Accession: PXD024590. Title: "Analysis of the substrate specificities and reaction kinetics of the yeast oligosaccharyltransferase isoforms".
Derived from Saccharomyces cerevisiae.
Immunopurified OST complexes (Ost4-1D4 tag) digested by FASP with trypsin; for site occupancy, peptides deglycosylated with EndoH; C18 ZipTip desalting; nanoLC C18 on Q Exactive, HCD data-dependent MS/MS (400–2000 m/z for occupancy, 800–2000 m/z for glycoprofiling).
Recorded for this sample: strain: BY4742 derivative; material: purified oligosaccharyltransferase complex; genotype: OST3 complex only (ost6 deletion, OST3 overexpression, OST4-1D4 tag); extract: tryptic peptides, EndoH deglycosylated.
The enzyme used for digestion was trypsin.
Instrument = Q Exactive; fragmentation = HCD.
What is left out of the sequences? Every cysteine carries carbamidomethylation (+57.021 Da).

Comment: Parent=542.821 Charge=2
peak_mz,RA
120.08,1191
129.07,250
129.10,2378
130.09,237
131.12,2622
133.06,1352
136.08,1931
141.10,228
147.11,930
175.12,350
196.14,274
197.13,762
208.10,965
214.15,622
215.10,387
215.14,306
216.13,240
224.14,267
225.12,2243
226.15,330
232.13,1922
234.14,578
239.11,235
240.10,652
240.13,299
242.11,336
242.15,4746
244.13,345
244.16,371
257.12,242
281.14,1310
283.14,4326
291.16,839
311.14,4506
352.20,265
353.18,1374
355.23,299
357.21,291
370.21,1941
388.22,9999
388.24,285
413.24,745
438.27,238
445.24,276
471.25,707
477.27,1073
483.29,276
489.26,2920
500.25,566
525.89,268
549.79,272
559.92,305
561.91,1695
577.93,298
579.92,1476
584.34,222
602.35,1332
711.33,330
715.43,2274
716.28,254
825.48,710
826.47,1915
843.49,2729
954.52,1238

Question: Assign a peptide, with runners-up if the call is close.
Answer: LQQLLTPGSK
Estimated probability: 99%

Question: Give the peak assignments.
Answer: y1-H2O at 129.10, y1-NH3 at 130.09, y1 at 147.11, internal LT-H2O at 197.13, a2 at 214.15, internal LT at 215.14, y2-H2O at 216.13, b2-H2O at 224.14, b2-NH3 at 225.12, y2 at 234.14, internal PGS at 242.11, b2 at 242.15, internal QQ at 257.12, y3 at 291.16, b3-H2O at 352.20, b3-NH3 at 353.18, internal QLL at 355.23, b3 at 370.21, y4 at 388.22, y8-H2O++ at 413.24, y5-H2O at 471.25, y9-H2O++ at 477.27, b4 at 483.29, y5 at 489.26, y6-H2O at 584.34, y6 at 602.35, y7 at 715.43, y8-H2O at 825.48, y8-NH3 at 826.47, y8 at 843.49, y9-NH3 at 954.52

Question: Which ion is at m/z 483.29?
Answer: It is b4 at m/z 483.29: the first 4 residues (LQQL), charge 1+.